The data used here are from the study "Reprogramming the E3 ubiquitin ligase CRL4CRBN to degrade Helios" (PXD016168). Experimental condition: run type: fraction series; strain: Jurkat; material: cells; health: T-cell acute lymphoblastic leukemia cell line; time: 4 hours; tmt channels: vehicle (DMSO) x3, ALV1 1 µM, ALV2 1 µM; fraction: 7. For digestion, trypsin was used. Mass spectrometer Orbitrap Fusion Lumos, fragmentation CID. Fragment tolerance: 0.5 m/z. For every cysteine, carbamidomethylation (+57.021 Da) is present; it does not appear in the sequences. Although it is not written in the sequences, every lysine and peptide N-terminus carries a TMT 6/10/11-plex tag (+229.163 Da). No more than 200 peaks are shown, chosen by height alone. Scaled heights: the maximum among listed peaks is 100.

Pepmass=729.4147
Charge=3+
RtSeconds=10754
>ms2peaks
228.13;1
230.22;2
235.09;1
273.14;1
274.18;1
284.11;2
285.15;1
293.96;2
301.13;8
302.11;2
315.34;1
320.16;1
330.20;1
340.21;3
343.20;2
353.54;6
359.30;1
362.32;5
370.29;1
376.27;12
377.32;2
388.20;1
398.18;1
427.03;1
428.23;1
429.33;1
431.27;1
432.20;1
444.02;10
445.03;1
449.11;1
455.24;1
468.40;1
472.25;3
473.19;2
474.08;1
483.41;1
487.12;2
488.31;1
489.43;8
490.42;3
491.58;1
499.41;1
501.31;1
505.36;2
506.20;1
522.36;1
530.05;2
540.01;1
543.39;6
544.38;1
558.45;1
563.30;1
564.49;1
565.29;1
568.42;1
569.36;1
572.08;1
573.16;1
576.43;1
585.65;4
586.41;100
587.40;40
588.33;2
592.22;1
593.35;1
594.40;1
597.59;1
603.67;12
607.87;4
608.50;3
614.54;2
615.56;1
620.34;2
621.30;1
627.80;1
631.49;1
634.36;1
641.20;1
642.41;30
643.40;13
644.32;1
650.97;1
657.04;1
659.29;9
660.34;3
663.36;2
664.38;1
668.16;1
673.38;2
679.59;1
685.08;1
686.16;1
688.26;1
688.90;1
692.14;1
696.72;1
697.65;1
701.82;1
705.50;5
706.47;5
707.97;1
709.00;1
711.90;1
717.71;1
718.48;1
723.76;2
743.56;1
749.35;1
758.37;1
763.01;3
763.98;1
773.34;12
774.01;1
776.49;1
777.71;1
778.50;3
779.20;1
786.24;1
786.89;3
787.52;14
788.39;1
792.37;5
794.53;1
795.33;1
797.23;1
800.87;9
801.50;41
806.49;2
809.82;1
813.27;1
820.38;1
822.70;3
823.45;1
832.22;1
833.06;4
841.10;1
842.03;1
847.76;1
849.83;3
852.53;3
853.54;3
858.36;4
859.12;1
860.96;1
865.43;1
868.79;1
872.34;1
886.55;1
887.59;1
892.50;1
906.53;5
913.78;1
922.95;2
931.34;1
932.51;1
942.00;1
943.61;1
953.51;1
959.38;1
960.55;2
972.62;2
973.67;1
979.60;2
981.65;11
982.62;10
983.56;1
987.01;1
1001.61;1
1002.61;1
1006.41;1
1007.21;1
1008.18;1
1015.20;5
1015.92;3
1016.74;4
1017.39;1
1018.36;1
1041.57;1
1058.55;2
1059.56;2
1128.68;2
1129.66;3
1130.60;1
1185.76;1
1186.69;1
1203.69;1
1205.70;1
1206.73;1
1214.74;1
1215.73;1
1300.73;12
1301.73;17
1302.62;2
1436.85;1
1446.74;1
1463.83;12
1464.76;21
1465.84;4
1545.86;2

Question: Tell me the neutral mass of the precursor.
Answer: (m/z − 1.00728) × 3 = 2185.222 Da.

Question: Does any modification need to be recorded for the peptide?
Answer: No reportable modification.

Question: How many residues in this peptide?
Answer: Its length is 15 residues.

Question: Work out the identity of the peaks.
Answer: [(362.32, "y4++"), (376.27, "y1+"), (377.32, "y1+ iso1"), (444.02, "y5++"), (472.25, "b2+"), (489.43, "y2+"), (490.42, "y2+ iso1"), (543.39, "b3+"), (544.38, "b3+ iso1"), (586.41, "y3+"), (587.40, "y3+ iso1"), (603.67, "y8++"), (642.41, "b4+"), (643.40, "b4+ iso1"), (659.29, "y9-NH3++ or y9-H2O++"), (705.50, "y4-H2O+"), (773.34, "y11++"), (800.87, "b12++"), (822.70, "y12++"), (852.53, "b6+"), (981.65, "b7+"), (1058.55, "y7+"), (1128.68, "b8+"), (1300.73, "b10+"), (1463.83, "b11+")]

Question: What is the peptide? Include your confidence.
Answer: LEAVPLEFGDYHPLK, probability 99%

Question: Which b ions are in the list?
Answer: b2, b3, b4, b6, b7, b8, b10, b11 and b12.

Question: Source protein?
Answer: VPS35 endosomal protein-sorting factor-like (VPS35L, Q7Z3J2), residues 22 to 36.

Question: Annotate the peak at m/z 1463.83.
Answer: m/z: 1463.83 | Ion: b11+ | Description: the first 11 residues (LEAVPLEFGDY), charge 1+